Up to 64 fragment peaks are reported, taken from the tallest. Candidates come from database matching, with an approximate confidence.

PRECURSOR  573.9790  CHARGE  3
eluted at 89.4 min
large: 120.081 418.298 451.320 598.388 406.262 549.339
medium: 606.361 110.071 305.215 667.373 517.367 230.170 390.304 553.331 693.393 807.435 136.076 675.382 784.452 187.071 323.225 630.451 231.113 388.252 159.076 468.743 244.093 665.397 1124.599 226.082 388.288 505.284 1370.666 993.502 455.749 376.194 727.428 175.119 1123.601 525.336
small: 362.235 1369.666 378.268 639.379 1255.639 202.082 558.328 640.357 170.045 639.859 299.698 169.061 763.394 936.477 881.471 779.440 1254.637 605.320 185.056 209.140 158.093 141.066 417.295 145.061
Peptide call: [TMTpro]-LMGSNEGEFK[TMTpro]
Certainty: 99%
Other contenders: none found
PTMs: a TMTpro tag on the N-terminus and a TMTpro tag on K10 | Precursor mass error: -0.4 ppm | Intensity explained: 62% | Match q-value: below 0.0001
Peaks accounted for: imm(F) 120.08, internal GS 145.06, internal EG-CO 159.08, internal EG-H2O 169.06, internal EG 187.07, internal SN 202.08, internal NE-H2O 226.08, internal NE 244.09, y2²⁺ 299.70, whole tag 305.22, a1 390.30, b1 418.30, y1 451.32, b2 549.34, y2 598.39, b3 606.36, a4 665.40, b4-H2O 675.38, b4 693.39, y3 727.43, a5 779.44, y4 784.45, b5 807.44, b6 936.48, b7 993.50

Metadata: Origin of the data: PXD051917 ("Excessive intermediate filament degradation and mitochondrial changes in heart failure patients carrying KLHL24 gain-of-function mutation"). Origin (species): Homo sapiens. Proteolysis: trypsin. The instrument was Orbitrap Exploris 480, and the fragmentation method was HCD.